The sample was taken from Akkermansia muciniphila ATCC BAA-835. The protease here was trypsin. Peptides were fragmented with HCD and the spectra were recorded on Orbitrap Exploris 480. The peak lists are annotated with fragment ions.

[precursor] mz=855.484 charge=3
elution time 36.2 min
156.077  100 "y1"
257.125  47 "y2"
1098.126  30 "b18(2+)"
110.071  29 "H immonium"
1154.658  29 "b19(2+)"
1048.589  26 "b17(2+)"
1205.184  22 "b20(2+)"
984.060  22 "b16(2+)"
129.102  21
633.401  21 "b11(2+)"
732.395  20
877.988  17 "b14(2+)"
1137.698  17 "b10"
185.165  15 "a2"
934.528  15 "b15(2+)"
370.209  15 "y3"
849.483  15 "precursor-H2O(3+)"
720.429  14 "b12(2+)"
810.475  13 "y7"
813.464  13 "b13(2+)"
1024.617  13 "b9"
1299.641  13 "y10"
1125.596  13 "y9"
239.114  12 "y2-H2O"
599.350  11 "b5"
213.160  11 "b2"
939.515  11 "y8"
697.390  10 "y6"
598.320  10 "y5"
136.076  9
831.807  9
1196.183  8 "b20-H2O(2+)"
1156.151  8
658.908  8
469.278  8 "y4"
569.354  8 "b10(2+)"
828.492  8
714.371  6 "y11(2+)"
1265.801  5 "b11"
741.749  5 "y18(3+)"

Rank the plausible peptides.
IVETRPLSKLKC[Propionamide]WELVEVLTH
Match probability: 0.90
Also possible: none